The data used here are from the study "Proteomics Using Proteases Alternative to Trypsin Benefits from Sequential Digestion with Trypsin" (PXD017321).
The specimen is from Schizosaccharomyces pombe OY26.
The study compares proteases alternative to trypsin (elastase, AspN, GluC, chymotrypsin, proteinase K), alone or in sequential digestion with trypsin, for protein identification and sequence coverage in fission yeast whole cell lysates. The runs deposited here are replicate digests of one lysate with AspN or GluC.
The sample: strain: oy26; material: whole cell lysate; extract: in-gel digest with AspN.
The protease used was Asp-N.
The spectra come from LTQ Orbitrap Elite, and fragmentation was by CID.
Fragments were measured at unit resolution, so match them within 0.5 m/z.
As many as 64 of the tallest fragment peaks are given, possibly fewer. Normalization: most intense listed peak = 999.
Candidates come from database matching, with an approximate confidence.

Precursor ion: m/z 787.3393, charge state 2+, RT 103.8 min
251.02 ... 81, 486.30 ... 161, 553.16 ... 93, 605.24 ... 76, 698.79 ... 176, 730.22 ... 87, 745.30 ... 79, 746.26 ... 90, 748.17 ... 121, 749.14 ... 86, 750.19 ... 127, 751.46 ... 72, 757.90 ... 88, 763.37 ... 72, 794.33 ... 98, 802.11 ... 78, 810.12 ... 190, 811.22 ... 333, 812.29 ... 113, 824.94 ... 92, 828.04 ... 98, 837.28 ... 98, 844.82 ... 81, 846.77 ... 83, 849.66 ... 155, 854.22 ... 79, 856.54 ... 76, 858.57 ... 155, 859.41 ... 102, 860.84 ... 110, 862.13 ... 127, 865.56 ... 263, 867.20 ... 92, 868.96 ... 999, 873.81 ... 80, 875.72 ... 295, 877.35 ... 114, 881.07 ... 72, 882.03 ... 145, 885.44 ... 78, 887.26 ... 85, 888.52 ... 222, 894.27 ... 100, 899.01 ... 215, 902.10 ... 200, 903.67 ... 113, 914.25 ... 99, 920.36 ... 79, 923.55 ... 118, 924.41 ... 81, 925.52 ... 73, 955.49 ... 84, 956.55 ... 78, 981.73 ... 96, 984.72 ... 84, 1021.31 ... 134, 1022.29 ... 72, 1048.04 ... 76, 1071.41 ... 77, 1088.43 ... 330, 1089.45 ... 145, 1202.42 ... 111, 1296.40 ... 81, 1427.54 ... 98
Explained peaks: 811.22 (b(7)) | 1088.43 (y(10)) | 1089.45 (y(10) isotope) | 1021.31 (b(9)) | 877.35 (y(8)) | 812.29 (b(7) isotope) | 1202.42 (y(11)) | 794.33 (b(7)-NH3) | 1427.54 (b(13)) | 553.16 (y(5)) | 746.26 (y(7)-NH3) | 1296.40 (b(12)) | 745.30 (y(7)-H2O) | 1071.41 (y(10)-NH3) | 763.37 (y(7)) | 1022.29 (b(9) isotope)
Shortlist:
1. DQQNPNNPLSGMMQ (prob. 0.99)
Modified residues: none; Elemental formula: C62H100N20O24S2; Precursor mass error: -1.3 ppm; Cleavages seen: 7 of 13; Taxon: Schizosaccharomyces pombe